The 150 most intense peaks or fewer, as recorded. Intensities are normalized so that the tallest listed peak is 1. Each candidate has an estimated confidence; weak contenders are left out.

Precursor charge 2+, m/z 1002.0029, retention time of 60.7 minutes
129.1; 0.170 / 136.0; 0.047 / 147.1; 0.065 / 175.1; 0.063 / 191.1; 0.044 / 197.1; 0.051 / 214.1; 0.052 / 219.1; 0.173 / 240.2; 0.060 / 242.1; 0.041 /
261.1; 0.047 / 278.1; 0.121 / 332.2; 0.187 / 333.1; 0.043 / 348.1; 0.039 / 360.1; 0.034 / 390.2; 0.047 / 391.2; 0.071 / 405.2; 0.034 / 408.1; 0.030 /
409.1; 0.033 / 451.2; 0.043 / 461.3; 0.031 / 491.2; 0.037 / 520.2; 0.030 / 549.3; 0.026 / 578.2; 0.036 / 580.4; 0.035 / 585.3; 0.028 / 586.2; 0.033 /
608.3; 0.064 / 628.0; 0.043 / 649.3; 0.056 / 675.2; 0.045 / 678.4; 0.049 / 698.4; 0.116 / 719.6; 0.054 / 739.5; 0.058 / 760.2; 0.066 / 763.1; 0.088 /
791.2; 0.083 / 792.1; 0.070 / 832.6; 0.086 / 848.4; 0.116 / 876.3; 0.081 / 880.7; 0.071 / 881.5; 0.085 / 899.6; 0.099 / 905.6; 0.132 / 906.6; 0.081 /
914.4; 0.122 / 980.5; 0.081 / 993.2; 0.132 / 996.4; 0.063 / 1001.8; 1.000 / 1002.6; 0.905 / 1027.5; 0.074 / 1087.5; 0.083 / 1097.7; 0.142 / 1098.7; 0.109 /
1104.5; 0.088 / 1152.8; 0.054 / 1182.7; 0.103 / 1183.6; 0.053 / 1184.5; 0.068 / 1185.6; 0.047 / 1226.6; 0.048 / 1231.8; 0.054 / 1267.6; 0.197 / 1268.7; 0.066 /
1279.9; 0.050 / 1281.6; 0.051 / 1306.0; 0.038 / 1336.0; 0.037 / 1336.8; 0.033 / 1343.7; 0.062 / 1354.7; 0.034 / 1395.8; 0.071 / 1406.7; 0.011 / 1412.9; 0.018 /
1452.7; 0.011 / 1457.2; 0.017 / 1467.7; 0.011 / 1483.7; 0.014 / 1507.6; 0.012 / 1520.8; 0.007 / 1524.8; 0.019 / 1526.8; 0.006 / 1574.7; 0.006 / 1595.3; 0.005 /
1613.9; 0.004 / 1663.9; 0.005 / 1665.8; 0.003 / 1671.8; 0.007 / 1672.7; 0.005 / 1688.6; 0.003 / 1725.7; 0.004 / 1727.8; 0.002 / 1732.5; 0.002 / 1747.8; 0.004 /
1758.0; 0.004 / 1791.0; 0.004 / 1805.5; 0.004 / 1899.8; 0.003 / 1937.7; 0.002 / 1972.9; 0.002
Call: AFLFEKYQQAQEEIMK - 0.99
Calculated monoisotopic mass: 2001.9870 Da | Backbone bonds with an ion: 14 of 15 | Source protein: Ankycorbin (Rai14, Q9EP71) | Location: 595-610 | Order not fixed by the main ion series: A1-F2
Peak identities: 147.1 [y1]; 278.1 [y2]; 391.2 [y3]; 520.2 [y4]; 649.3 [y5]; 848.4 [y7]; 1104.5 [y9]; 1267.6 [y10]; 1395.8 [y11]; 698.4 [y11(2+)]; 1524.8 [y12]; 763.1 [y12(2+)]; 1671.8 [y13]; 219.1 [b2]; 332.2 [b3]; 608.3 [b5]; 899.6 [b7]; 1027.5 [b8]; 578.2 [b9(2+)]; 1226.6 [b10]; 1354.7 [b11]; 1483.7 [b12]; 129.1 [y1-H2O]; 261.1 [y2-NH3]; 1507.6 [y12-NH3]; 461.3 [b4-H2O]; 881.5 [b7-H2O]; 191.1 [a2]; 451.2 [a4]; 580.4 [a5]; 993.2 [precursor-H2O(2+)]; 136.0 [imm. Y]; 1268.7 [y10+i]; 1672.7 [y13+i]

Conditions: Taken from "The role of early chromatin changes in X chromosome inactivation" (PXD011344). The sample is from Mus musculus. Conditions of this sample: strain: TX1072 female embryonic stem cell line or derived clone; material: embryonic stem cell nuclear extract; extract: anti-FLAG immunoprecipitation, on-bead digest. Enzymatic digestion was performed using trypsin. The measurements used Orbitrap Fusion as the mass spectrometer and HCD for fragmentation. Fragment masses are of low resolution, good to about 0.5 m/z.